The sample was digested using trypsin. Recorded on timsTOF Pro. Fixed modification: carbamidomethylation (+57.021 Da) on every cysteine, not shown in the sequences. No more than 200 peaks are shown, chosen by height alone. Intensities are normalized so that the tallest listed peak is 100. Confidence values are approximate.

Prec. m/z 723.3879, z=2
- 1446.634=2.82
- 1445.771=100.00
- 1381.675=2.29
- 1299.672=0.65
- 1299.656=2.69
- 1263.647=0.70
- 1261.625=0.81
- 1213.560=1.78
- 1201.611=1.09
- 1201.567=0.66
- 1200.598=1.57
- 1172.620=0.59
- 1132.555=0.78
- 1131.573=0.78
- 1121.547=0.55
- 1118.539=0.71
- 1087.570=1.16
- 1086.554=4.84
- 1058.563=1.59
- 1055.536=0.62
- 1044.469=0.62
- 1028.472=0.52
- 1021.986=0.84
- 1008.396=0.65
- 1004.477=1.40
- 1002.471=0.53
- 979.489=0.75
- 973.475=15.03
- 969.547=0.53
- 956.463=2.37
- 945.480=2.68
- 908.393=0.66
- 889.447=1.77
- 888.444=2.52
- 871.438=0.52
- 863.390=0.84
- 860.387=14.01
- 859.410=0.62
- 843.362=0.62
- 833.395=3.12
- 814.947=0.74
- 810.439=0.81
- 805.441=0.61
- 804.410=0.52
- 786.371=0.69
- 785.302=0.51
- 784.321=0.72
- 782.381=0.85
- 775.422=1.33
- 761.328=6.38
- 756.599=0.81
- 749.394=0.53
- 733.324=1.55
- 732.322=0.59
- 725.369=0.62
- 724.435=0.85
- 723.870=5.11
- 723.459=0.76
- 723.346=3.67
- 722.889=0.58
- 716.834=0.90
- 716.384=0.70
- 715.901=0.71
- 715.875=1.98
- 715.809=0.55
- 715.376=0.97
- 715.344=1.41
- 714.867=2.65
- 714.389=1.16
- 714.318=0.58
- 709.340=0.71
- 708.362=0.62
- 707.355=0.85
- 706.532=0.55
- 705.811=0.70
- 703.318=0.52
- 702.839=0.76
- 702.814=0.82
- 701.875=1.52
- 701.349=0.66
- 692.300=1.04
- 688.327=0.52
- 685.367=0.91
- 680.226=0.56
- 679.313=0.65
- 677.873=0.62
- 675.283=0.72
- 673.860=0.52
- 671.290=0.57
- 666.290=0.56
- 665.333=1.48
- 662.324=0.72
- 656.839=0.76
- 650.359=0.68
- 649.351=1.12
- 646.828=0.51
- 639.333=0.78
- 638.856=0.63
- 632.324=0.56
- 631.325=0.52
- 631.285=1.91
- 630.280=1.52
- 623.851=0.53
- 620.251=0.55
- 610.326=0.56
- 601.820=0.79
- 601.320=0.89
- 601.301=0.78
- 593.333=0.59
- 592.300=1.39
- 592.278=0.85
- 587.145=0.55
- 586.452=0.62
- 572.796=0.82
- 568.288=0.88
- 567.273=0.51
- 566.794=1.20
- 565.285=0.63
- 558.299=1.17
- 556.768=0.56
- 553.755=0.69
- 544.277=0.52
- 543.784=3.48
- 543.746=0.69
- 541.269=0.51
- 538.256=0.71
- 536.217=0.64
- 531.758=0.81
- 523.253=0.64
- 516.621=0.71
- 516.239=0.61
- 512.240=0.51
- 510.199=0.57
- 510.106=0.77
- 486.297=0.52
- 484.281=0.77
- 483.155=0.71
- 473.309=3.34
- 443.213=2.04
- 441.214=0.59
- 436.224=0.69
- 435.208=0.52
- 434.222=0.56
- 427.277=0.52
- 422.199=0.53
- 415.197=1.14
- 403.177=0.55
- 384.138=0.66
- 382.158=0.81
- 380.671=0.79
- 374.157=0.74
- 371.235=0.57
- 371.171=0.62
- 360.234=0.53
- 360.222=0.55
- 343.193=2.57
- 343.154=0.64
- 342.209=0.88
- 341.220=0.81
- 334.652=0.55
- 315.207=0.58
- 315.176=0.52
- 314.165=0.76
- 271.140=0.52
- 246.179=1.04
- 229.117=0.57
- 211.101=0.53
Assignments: 246.179 [y2], 360.222 [y3], 473.309 [y4], 415.197 [b3], 516.239 [b4], 630.280 [b5], 761.328 [b6], 860.387 [b7], 973.475 [b8], 1086.554 [b9], 543.784 [b9 2+], 1200.598 [b10], 1299.656 [b11], 342.209 [y3-H2O], 343.193 [y3-NH3], 843.362 [b7-NH3], 956.463 [b8-NH3], 592.300 [b10-NH3 2+], 733.324 [a6], 945.480 [a8], 1058.563 [a9], 714.389 [precursor-H2O 2+], 714.867 [precursor-NH3 2+], 1445.771 [precursor], 341.220 [int IIN], 1201.611 [b10 13C]
Proposed peptide: REETNMVIINVK (confidence 99%)
Molecular formula: C61H108N18O20S
Theoretical neutral mass: 1444.7708 Da
Mass error: -6.6 ppm
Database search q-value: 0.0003
Measured neutral mass: 1444.761 Da